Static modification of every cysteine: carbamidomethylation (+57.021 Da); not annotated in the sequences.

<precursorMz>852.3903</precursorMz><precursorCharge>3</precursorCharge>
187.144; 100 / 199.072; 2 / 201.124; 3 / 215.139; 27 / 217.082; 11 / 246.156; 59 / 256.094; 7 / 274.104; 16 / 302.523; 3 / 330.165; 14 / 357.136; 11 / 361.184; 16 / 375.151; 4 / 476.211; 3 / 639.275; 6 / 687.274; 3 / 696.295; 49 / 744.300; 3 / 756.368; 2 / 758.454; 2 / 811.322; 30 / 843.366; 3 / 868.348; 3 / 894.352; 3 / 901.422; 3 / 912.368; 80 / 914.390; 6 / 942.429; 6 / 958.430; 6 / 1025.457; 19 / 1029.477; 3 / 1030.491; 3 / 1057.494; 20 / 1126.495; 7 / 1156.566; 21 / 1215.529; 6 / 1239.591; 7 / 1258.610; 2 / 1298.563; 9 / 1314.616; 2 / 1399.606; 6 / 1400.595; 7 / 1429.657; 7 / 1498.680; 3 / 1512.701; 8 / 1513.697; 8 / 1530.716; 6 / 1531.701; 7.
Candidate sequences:
* TLDATFDHGVVTGDTITDGYDDAR (high, 99%)
PTMs: none
Elemental formula: C108H163N29O43
Monoisotopic mass: 2554.1460 Da
Backbone bonds with an ion: 17 of 23
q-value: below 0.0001
Observed mass: 2554.149 Da
Residues the ladder does not order: T1-L2, A4-H8, A23-R24
Fragment matches: a_2 = 187.144; int DT-H2O = 199.072; int VT = 201.124; b_2 = 215.139; int DT = 217.082; y_2 = 246.156; int TGD-H2O = 256.094; int TGD = 274.104; b_3 = 330.165; y_3 = 361.184; int TGDT = 375.151; y_4 = 476.211; y_5 = 639.275; y_6 = 696.295; y_7 = 811.322; y_8-H2O = 894.352; b_8 = 901.422; y_8 = 912.368; b_9 = 958.430; y_9 = 1025.457; b_10 = 1057.494; y_10 = 1126.495; b_11 = 1156.566; b_12-H2O = 1239.591; y_12 = 1298.563; b_13 = 1314.616; y_13 = 1399.606; b_14 = 1429.657; y_14 = 1498.680; b_15-H2O = 1512.701; b_15-H2O iso1 = 1513.697; b_15 = 1530.716

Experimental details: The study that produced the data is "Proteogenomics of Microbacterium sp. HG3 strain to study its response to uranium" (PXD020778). Taxonomy: Microbacterium sp. Enzyme: trypsin. These spectra were measured on Q Exactive HF.